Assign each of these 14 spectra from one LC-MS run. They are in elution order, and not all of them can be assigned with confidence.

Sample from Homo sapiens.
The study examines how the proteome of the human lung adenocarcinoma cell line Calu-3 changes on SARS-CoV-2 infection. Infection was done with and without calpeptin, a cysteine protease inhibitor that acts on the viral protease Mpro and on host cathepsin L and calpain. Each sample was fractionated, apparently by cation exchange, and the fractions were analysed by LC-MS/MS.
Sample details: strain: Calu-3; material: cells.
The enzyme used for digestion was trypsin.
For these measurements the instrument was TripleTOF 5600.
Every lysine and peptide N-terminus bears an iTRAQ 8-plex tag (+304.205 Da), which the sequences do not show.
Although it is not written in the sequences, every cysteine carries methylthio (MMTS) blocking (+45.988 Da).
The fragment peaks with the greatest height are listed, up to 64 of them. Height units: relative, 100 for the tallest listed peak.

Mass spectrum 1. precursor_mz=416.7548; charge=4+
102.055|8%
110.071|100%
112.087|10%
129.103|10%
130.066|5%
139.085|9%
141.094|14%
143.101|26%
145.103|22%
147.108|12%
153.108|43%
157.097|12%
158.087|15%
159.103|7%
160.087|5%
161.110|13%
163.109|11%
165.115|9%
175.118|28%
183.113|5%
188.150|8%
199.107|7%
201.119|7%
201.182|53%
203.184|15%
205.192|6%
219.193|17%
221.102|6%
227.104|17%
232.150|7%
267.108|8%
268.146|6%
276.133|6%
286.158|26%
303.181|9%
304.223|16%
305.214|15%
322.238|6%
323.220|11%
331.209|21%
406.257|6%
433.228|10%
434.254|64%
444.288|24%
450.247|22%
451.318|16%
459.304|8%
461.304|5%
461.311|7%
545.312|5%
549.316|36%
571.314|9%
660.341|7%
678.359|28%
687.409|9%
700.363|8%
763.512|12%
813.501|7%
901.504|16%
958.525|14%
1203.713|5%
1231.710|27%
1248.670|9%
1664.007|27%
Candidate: RPEVDGVRK
Est. probability: 0.55
Annotation: 451.318 = y1 | 763.512 = y4 | 461.311 = b1 | 687.409 = b3 | 901.504 = b5 | 958.525 = b6 | 545.312 = y7-17^2+ | 1664.007 = p | 102.055 = imm. E | 112.087 = imm. R-17 | 305.214 = whole tag

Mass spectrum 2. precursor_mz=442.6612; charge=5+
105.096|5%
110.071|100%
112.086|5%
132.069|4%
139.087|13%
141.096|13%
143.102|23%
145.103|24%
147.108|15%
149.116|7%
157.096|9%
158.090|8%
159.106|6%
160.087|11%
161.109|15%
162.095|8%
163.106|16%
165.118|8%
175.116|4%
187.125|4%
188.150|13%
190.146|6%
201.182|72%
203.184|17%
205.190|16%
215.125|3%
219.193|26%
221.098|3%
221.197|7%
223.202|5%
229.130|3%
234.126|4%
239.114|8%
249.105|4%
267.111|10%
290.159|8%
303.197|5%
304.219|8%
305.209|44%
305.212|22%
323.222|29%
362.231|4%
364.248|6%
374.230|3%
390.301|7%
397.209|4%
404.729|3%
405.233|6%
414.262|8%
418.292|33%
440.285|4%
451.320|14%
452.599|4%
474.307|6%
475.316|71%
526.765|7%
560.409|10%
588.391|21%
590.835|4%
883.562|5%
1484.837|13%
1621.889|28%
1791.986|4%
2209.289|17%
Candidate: none found

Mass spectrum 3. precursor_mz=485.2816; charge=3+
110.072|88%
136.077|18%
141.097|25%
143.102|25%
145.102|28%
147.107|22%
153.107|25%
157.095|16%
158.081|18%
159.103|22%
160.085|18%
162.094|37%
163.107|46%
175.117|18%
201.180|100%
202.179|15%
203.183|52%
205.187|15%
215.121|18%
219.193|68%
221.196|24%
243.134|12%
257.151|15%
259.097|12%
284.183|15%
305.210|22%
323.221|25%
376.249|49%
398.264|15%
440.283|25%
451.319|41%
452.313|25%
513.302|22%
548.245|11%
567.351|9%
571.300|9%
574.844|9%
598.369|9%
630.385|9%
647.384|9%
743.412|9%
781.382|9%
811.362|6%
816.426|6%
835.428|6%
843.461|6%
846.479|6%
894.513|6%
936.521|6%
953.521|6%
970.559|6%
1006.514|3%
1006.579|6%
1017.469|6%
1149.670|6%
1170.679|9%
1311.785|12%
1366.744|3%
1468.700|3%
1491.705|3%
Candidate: no peptide assigned

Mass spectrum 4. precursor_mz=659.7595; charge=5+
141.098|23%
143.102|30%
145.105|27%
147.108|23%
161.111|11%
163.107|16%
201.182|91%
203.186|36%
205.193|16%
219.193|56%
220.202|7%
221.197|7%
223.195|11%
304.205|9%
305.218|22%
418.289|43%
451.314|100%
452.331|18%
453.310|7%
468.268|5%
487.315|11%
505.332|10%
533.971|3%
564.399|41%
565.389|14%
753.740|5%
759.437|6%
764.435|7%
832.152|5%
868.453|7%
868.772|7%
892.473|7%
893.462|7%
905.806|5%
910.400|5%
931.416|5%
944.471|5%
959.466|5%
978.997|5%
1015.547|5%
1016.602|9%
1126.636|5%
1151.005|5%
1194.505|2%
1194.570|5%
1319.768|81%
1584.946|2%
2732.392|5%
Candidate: not identified

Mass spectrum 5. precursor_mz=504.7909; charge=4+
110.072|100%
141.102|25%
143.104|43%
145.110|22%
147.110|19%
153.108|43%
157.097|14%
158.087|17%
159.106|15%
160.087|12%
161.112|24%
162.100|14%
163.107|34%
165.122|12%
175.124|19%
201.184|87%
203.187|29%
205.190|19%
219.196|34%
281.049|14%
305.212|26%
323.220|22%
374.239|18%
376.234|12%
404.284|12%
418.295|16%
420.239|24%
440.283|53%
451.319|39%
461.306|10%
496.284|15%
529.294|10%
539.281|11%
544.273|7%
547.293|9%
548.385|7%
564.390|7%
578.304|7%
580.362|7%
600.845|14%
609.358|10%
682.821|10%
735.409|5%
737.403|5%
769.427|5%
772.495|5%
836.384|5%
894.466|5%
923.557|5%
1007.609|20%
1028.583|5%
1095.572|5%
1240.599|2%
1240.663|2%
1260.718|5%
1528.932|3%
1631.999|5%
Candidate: no confident match

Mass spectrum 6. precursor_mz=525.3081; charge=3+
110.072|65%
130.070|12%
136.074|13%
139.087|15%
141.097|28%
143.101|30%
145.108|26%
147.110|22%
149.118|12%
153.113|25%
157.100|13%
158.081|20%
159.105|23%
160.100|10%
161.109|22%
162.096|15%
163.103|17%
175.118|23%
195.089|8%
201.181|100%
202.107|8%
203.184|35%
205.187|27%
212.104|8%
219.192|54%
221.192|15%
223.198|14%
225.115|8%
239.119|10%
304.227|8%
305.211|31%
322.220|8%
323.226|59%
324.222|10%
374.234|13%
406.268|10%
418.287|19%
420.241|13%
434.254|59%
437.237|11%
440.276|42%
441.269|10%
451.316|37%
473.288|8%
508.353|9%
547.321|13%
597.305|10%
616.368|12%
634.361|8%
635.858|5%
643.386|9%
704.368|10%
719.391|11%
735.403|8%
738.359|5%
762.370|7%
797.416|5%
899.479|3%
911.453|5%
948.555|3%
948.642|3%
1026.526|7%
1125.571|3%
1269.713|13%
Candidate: unidentified

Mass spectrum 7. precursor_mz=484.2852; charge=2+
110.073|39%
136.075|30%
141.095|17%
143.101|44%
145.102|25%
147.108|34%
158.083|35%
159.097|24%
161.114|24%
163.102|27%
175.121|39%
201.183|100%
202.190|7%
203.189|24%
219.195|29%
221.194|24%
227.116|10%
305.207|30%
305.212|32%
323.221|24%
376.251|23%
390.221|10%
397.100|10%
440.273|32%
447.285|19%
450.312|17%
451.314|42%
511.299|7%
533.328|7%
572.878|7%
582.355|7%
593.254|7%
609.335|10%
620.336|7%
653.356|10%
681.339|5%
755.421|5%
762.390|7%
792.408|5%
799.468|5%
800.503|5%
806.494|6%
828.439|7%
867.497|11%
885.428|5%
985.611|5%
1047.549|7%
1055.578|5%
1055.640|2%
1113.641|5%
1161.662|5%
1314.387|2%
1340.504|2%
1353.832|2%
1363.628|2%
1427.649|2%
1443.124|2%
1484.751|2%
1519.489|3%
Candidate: none found

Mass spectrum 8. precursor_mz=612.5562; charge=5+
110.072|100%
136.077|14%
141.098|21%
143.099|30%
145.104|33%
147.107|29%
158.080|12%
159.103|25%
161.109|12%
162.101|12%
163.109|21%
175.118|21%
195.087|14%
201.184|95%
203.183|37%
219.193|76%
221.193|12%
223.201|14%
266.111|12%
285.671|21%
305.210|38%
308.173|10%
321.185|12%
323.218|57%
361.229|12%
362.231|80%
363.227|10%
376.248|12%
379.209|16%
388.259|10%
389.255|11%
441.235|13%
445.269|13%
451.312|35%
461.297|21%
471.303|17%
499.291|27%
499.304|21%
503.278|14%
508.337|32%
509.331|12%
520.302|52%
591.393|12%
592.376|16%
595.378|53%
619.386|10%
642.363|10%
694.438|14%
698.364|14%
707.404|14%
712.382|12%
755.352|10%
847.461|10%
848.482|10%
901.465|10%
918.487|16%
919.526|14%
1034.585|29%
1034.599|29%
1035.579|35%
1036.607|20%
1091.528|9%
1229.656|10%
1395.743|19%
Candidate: unknown

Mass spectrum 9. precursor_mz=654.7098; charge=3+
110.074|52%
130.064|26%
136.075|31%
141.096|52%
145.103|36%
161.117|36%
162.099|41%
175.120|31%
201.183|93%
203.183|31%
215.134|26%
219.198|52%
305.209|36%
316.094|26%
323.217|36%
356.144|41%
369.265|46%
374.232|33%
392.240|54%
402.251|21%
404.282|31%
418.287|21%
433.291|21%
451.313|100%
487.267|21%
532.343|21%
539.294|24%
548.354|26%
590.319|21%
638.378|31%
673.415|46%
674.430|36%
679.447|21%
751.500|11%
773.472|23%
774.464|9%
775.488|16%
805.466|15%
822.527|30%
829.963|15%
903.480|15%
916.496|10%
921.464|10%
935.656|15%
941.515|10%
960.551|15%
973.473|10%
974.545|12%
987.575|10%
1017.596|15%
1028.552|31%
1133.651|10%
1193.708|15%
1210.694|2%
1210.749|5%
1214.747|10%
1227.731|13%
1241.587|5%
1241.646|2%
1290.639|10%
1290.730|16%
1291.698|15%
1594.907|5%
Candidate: unidentified

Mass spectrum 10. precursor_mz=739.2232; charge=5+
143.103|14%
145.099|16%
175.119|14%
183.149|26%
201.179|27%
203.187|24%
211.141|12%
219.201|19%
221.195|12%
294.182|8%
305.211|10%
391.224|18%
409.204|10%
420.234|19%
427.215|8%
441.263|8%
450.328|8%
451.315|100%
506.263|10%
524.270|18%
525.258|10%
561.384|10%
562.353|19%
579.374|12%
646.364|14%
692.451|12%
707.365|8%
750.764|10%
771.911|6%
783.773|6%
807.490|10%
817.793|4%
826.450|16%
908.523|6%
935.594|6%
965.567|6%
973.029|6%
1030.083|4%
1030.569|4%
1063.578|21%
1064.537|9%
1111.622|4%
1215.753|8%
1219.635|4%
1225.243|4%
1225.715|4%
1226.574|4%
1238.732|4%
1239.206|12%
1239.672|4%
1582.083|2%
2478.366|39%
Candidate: DLPRPSEVNETILRPLNVEPPLTDLQK
Est. probability: 0.90
Bonds covered: 8 of 26
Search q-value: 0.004
Source protein: Cell division cycle 5-like protein (CDC5L, Q99459)
Location: 544-570
Annotation: 451.315 = y1 | 579.374 = y2 | 692.451 = y3 | 807.490 = y4 | 908.523 = y5 | 420.234 = b1 | 771.911 = b11^2+ | 1239.206 = b19^2+ | 826.450 = b19^3+ | 562.353 = y2-17 | 1238.732 = y19-18^2+ | 427.215 = int(PLTD) | 524.270 = int(PPLTD) | 305.211 = whole tag

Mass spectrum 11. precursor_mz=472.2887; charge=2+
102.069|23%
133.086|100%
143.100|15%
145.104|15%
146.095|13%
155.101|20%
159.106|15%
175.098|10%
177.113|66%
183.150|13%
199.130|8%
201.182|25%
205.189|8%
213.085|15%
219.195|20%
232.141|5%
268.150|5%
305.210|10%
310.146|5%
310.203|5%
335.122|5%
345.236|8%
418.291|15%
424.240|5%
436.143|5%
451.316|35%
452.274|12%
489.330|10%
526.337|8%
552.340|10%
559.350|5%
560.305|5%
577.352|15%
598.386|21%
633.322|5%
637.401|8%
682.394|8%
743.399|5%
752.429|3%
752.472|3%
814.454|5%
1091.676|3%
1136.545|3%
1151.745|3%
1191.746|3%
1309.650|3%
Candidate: unknown

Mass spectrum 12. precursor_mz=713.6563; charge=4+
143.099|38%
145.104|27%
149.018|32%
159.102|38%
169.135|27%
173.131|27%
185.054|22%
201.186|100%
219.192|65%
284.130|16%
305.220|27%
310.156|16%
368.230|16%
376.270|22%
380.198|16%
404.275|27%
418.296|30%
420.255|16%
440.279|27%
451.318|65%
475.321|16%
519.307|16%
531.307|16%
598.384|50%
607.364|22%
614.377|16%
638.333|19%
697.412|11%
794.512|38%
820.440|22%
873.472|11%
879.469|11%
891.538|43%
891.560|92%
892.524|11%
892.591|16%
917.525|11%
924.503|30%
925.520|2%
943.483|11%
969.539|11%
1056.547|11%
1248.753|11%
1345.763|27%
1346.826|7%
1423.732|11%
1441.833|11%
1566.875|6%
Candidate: VSLERLDLDLTADSQPPVFK
Est. probability: 0.90
Bonds covered: 7 of 19
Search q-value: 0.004
Source protein: Transcription intermediary factor 1-beta (TRIM28, Q13263)
Location: 488-507
Annotation: 451.318 = y1 | 598.384 = y2 | 794.512 = y4 | 891.560 = y5 | 404.275 = b1 | 1345.763 = b9 | 873.472 = b13^2+ | 607.364 = b8-17^2+ | 1441.833 = b10-17

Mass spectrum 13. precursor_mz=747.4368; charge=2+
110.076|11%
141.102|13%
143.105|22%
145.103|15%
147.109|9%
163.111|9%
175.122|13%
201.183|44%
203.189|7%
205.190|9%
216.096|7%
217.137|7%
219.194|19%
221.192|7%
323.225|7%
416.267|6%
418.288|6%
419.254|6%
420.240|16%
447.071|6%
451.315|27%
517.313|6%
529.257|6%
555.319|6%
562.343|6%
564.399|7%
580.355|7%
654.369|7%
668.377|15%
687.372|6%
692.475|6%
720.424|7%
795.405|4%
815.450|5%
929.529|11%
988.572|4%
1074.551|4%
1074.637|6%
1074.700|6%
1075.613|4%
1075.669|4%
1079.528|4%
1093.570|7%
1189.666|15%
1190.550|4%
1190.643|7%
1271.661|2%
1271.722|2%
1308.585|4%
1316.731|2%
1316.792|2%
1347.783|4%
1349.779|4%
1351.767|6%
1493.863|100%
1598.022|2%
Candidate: no confident match

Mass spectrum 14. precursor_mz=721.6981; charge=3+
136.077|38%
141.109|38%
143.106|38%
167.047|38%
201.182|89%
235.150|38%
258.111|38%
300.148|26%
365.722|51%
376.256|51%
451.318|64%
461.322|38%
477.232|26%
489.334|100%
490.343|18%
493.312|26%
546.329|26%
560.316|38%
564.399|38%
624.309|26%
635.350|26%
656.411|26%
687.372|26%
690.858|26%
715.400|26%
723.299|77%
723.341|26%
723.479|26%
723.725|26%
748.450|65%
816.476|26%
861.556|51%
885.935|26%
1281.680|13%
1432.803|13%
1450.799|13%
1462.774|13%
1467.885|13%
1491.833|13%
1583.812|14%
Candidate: not identified